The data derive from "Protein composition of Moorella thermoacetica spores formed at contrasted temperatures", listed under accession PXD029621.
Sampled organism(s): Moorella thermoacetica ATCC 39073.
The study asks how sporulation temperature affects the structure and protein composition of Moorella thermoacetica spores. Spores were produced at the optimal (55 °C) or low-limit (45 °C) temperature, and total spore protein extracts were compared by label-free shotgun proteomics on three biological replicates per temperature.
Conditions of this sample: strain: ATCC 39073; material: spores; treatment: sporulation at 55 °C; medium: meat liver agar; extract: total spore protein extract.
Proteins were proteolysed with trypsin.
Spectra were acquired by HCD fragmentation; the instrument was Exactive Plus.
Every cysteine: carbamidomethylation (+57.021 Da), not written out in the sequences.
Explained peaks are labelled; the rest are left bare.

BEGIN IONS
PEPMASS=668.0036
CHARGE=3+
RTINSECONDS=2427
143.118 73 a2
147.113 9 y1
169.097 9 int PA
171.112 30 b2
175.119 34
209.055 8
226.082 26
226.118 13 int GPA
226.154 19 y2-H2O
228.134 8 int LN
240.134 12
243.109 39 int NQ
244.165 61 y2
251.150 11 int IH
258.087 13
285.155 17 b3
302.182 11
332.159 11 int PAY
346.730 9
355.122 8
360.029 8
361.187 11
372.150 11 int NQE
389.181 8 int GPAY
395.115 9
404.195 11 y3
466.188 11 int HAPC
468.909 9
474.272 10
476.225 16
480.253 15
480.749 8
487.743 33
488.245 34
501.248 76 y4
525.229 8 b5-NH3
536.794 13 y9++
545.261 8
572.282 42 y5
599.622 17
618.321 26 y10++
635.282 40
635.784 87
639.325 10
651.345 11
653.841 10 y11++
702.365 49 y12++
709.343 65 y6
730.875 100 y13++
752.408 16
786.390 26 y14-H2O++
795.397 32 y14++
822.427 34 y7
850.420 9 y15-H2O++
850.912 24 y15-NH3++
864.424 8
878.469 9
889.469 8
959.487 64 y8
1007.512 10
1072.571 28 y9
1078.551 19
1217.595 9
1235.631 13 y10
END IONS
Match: GLNQEGPAYIHIHAPCPK
Estimated confidence: secure
Alternative assignments: none close
Mods: only the fixed ones
Calculated mass: 2000.9891 Da
Bond coverage: 16 of 17
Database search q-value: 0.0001
From protein: Oxalate oxidoreductase subunit beta (Moth_1591, Q2RI42)
Location: 210-227
Neutral mass: 2000.989 Da
Order not fixed by the main ion series: G1-L2